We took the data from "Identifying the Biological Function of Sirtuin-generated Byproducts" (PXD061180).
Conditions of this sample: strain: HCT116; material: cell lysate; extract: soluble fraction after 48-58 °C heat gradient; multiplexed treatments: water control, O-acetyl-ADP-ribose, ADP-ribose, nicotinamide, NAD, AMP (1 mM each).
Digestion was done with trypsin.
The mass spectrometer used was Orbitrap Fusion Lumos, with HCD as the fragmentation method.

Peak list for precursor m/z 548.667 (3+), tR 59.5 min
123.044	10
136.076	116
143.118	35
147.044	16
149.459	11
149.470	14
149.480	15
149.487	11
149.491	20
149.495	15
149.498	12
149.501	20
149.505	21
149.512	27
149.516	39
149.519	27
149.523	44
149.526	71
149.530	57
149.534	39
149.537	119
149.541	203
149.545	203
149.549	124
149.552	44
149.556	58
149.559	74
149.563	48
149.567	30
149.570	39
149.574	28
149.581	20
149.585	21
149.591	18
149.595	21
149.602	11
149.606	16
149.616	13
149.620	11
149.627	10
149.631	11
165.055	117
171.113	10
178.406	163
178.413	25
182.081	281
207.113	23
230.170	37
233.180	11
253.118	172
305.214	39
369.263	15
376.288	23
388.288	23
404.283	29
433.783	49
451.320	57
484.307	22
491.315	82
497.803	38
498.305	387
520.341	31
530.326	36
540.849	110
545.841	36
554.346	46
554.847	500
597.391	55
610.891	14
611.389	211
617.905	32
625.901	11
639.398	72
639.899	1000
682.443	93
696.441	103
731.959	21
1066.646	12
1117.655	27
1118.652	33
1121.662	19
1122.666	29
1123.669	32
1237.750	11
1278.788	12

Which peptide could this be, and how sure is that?
(+304.21)-K(+304.21)EELIGIAY - almost certain

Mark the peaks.
182.081 y1; 253.118 y2; 369.263 b1++; 433.783 b2++; 498.305 b3++; 554.847 b4++; 611.389 b5++; 1278.788 b6; 639.899 b6++; 696.441 b7++; 731.959 b8++; 545.841 b4-H2O++; 143.118 int. IG-CO; 171.113 int. IG; 136.076 Y immonium; 305.214 whole tag

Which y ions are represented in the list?
y1 and y2.

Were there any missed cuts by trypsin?
The count is 1, after K1.